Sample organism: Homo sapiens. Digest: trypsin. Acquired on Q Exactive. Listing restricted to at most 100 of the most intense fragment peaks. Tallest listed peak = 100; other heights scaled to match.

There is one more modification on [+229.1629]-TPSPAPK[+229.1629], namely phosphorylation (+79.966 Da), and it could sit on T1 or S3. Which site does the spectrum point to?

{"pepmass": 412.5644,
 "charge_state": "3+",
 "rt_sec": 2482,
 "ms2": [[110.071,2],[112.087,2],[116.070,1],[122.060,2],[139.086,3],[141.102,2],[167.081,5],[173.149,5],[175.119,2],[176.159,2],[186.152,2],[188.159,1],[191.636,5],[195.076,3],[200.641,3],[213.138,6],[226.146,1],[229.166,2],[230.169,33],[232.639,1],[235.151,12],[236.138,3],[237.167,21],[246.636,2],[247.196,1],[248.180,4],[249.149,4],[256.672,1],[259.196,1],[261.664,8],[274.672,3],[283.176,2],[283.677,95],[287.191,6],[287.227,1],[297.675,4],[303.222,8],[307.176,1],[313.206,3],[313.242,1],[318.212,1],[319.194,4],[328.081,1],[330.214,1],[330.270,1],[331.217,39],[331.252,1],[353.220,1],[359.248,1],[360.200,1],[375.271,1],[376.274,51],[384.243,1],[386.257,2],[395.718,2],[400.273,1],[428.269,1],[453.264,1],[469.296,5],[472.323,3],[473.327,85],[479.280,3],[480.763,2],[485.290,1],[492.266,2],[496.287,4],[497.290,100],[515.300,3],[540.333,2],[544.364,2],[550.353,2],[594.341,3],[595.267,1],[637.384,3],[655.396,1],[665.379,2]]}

Localization to S3 is in line with b1 at 331.217 and b2 at 428.269; localization to T1 is not. The peptide is [+229.1629]-TPS[+79.9663]PAPK[+229.1629], with the modification on S3.

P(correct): 0.99
Labelled peaks: tag ion at 230.169, y2++ at 237.167, a1 at 303.222, b1 at 331.217, y1-NH3 at 359.248, y1 at 376.274, a2 at 400.273, b2 at 428.269, y2 at 473.327, b3-H3PO4 at 497.290, y3 at 544.364, b4-H3PO4 at 594.341, b3 at 595.267, b5-H3PO4 at 665.379